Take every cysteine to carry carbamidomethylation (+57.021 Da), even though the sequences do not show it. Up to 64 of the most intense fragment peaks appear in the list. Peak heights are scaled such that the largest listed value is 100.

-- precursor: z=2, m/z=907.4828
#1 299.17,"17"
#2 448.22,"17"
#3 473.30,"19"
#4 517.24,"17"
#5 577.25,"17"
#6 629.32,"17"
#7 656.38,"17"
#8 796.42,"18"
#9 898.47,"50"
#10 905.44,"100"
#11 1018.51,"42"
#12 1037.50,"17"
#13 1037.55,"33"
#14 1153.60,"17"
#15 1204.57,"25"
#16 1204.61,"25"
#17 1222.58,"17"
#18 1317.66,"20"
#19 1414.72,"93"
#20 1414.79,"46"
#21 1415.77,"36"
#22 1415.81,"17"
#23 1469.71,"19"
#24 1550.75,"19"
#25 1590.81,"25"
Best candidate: GLQTPLWIGLASEEGSR
Estimated probability: 99%
Modified residues: none | Precursor error: +7.7 ppm | Bonds covered: 8 of 16 | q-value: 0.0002 | Protein: C-type mannose receptor 2 (Mrc2, Q64449) | Location: 1177-1193
Fragment matches: 299.17 = b3, 448.22 = y4, 577.25 = y5, 796.42 = b7, 898.47 = parent-H2O 2+, 905.44 = y9, 1018.51 = y10, 1204.61 = y11, 1317.66 = y12, 1414.72 = y13

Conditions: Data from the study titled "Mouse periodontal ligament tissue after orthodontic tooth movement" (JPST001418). The sample analysed here came from Mus musculus. Sample conditions: strain: C57BL/6J; material: periodontal ligament, distal side (tension); treatment: orthodontic tooth movement (Ni-Ti coil spring, 25 gf); time: 14 days. The protease used was trypsin. Acquisition was done on TripleTOF 5600.